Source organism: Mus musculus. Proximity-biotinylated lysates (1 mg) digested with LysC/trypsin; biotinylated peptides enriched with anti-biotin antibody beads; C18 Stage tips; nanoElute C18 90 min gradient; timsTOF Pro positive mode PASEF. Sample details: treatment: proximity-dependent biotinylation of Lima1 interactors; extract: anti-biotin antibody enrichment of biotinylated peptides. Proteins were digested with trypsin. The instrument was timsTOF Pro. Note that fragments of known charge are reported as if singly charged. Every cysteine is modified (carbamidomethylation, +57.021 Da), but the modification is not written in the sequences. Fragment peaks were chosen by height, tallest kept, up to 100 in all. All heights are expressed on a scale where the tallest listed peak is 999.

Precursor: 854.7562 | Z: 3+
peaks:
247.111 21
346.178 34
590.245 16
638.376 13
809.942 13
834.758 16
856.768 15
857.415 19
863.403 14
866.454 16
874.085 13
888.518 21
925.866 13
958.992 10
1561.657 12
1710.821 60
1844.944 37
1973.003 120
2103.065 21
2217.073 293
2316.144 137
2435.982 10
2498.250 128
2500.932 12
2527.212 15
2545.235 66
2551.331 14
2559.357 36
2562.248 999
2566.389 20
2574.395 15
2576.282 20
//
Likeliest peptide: M[Oxidation]VVN[Deamidated]EGADGGQSVYHIHLHVLGGR (0.85)
Mods: oxidation on M1 and deamidation on N4; Chemical formula: C110H172N34O35S; Monoisotopic mass: 2561.2445 Da; Source protein: Adenosine 5'-monophosphoramidase HINT1 (Hint1, P70349); Neutral mass: 2561.247 Da; Residues the ladder does not order: M1-V2, N4-E5, G6-A7, D8-H15, H17-L18, H19-R24
Peak identities: parent (2562.248), y21 (2217.073), y22 (2316.144), y19 (1973.003), y17 (1844.944), b3 (346.178), y8 (888.518), b2 (247.111), b5 (590.245), y6 (638.376), b15 (1561.657)